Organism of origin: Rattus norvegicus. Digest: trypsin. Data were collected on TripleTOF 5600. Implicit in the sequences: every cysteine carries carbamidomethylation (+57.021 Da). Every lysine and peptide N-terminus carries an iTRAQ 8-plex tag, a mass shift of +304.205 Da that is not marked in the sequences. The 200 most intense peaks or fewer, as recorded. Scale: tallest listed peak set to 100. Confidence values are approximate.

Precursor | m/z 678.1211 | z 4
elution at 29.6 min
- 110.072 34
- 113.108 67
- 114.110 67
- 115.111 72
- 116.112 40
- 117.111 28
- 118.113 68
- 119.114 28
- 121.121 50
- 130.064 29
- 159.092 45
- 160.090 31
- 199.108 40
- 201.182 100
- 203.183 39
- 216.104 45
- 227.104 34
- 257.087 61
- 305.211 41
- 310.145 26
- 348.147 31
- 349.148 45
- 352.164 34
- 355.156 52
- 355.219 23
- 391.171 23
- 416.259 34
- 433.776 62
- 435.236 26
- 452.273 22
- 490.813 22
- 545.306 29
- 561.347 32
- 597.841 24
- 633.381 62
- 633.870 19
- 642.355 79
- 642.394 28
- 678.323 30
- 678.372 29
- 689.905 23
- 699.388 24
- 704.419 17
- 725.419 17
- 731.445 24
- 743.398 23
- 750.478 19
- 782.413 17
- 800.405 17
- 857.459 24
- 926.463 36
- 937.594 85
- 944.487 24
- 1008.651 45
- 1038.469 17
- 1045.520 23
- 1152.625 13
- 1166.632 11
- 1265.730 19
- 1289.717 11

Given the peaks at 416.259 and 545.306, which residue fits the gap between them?
Delta = 129.047; match: glutamate (E) (residue mass 129.043).

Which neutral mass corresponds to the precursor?
Applying (m/z − 1.00728) × 4 yields 2708.455 Da.

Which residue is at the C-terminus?
R, arginine.

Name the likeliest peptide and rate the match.
KEAAWAITNATSGGTPEQIR
Probability correct: 99%

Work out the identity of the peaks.
- 113.108: tag reporter
- 114.110: tag reporter
- 115.111: tag reporter
- 116.112: tag reporter
- 117.111: tag reporter
- 118.113: tag reporter
- 119.114: tag reporter
- 121.121: tag reporter
- 159.092: W immonium
- 305.211: cleaved tag
- 416.259: y3
- 433.776: b2²⁺
- 545.306: y4
- 633.381: b6²⁺
- 642.355: y5
- 689.905: b7²⁺
- 731.445: b8-H2O²⁺
- 743.398: y6
- 782.413: y7-H2O
- 857.459: y8
- 926.463: y9-H2O
- 937.594: b3
- 944.487: y9
- 1045.520: y10
- 1265.730: b6

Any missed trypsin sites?
1, after K1.

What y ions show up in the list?
y3, y4, y5, y6, y8, y9 and y10.

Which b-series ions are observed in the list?
b2, b3, b6 and b7.

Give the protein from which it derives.
Importin subunit alpha (Kpna6, Q3KR98), residues 401 to 420.